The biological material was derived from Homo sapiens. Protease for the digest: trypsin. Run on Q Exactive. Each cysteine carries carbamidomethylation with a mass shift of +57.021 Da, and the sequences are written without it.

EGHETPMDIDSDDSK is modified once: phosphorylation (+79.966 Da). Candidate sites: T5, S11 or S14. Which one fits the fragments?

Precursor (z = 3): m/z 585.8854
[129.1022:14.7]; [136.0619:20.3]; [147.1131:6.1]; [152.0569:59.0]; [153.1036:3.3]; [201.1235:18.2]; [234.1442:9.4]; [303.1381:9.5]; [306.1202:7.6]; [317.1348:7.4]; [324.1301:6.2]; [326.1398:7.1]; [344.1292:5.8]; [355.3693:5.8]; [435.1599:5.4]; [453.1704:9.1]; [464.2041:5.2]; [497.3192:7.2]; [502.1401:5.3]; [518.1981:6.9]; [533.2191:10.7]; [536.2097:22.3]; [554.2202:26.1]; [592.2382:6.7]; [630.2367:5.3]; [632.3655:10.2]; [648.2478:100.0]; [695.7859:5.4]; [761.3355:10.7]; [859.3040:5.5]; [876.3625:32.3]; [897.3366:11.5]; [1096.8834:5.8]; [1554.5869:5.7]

A fit to y2 at 234.1442 and y4 at 464.2041 is obtained with S11 and not with S14. b6 2+ at 326.1398, y7 at 859.3040 and b8 at 897.3366 can be matched with the modification on S11, but not with it on T5. Modification site S11, peptide EGHETPMDIDS[+79.9663]DDSK.

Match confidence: 95%
Annotated peaks:
* 129.10 = y1-H2O
* 147.11 = y1
* 234.14 = y2
* 306.12 = b3-H2O
* 317.13 = b6-H2O 2+
* 324.13 = b3
* 326.14 = b6 2+
* 344.13 = int PMD
* 435.16 = b4-H2O
* 453.17 = b4
* 464.20 = y4
* 533.22 = y5-H3PO4
* 536.21 = b5-H2O
* 554.22 = b5
* 648.25 = y6-H3PO4
* 761.34 = y7-H3PO4
* 859.30 = y7
* 876.36 = y8-H3PO4
* 897.34 = b8